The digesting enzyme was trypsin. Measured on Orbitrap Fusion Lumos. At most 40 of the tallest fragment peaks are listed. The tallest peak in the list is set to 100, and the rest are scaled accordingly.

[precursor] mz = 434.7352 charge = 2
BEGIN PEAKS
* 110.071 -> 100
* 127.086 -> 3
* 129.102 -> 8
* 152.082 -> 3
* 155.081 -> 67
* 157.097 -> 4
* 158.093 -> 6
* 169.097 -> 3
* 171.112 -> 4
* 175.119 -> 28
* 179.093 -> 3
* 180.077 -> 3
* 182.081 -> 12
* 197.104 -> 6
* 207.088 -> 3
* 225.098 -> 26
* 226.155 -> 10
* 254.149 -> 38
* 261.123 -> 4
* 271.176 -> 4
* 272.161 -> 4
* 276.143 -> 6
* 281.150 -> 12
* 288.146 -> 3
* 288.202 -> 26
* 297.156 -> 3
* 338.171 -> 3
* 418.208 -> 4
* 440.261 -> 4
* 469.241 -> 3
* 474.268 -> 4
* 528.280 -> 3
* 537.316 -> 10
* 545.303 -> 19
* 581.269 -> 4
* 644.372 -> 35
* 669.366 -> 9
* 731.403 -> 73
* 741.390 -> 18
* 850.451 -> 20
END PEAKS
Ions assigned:
y1 +R	175.119
y2 +L	288.202
y4 +GE	474.268
y5 +A	545.303
y6 +V	644.372
y7 +S	731.403
b2 +HS	225.098
b6	581.269
y1-NH3	158.093
y2-NH3	271.176
y5-NH3	528.280
b2-H2O	207.088
a2	197.104
internal VA	171.112
Imm-H	110.071
Rank 1: HSVAGELR
Probability correct: 0.99
Precursor mass error: -0.5 ppm
Intensity explained: 57%
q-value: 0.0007
Stretches of unproven order: G5-E6